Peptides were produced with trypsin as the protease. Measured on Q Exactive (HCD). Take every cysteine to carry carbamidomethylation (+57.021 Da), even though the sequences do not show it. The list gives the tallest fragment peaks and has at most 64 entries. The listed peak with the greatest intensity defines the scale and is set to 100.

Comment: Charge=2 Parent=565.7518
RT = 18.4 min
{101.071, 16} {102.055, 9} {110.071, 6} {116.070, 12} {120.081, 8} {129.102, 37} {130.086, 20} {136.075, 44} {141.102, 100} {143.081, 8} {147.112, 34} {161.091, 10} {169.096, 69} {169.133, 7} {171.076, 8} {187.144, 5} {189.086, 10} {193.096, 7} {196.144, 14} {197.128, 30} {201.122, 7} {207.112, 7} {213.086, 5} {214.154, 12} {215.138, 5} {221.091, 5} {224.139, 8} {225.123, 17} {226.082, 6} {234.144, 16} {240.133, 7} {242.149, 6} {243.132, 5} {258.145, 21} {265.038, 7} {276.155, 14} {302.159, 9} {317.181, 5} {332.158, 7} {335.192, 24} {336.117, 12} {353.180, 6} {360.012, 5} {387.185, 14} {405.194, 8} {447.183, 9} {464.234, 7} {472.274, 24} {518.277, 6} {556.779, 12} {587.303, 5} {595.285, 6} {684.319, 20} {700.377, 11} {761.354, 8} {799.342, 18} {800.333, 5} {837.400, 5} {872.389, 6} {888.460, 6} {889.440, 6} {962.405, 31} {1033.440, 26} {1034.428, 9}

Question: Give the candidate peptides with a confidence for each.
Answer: PAYDGYETSK
Match probability: 99%

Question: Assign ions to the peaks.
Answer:
* 147.112 = y1
* 234.144 = y2
* 335.192 = y3
* 464.234 = y4
* 684.319 = y6
* 799.342 = y7
* 962.405 = y8
* 1033.440 = y9
* 169.096 = b2
* 332.158 = b3
* 447.183 = b4
* 129.102 = y1-18
* 130.086 = y1-17
* 317.181 = y3-18
* 141.102 = a2
* 161.091 = TS-28 internal
* 171.076 = TS-18 internal
* 189.086 = TS internal
* 193.096 = GY-28 internal
* 221.091 = GY internal
* 336.117 = YDG internal
* 102.055 = imm. E
* 136.075 = imm. Y